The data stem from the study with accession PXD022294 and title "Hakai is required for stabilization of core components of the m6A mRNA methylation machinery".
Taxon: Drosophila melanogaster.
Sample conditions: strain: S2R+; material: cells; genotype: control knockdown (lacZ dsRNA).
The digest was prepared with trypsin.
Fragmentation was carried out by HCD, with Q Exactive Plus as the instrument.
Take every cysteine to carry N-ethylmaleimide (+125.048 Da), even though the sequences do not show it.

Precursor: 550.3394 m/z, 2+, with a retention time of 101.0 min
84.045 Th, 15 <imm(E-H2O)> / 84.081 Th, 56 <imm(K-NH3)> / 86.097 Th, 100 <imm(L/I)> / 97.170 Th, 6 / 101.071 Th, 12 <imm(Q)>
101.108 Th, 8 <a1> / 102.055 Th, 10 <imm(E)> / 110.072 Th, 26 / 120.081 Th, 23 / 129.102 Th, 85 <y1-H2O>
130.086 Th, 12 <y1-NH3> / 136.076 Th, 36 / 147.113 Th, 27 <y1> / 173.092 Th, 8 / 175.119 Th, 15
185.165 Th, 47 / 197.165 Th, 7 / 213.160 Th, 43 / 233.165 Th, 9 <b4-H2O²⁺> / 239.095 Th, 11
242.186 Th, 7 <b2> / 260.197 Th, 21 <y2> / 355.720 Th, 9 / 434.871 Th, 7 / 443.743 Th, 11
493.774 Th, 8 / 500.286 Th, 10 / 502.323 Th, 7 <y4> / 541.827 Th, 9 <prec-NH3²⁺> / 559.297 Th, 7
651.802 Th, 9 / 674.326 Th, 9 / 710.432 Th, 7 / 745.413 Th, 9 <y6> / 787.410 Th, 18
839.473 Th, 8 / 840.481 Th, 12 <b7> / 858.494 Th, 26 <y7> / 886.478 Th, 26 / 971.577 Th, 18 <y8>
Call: KLIQDIELK
Confidence: 0.99
PTMs: none | Formula: C50H90N12O15 | Precursor error: -0.6 ppm | Backbone bonds with an ion: 6 of 8 | Species: Drosophila melanogaster | Neutral mass: 1098.664 Da
Looks chimeric with: VLVLDHQFK, 2+, precursor 549.82. Ions: b2 213.160, y4 559.297, y5 674.326, y6 787.410, y7 886.478